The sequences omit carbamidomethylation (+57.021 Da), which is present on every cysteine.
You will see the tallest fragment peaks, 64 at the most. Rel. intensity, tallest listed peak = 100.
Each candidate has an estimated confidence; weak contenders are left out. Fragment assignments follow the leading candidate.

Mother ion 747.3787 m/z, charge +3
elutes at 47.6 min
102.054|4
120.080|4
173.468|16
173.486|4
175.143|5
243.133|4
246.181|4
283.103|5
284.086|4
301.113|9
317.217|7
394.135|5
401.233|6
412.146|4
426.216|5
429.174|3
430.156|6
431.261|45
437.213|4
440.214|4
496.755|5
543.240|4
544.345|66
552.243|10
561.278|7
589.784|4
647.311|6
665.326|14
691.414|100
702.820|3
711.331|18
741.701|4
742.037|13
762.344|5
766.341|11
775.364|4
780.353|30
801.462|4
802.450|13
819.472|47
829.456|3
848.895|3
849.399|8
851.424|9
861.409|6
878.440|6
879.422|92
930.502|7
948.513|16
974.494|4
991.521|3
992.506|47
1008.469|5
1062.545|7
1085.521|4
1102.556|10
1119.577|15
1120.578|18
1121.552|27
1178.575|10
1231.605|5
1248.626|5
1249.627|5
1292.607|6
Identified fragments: no assignments
Assignment: no peptide assigned
Measured neutral mass: 2239.114 Da

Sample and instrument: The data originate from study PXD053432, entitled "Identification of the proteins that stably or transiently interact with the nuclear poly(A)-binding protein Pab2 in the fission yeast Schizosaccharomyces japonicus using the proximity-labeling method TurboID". Organism: Schizosaccharomyces japonicus. The study asks which proteins stably or transiently associate with the nuclear poly(A)-binding protein Pab2 in fission yeast Schizosaccharomyces japonicus, as part of work on Pab2's role in centromeric heterochromatin. Biotinylated proteins from a strain expressing Pab2-TurboID were compared with those from the untagged parental strain. Sample details: material: vegetative cells; genotype: parental strain (untagged); treatment: no bait (parental control); extract: streptavidin enrichment of biotinylated proteins. The sample was digested using trypsin. The measurements used Orbitrap Fusion as the mass spectrometer and HCD for fragmentation.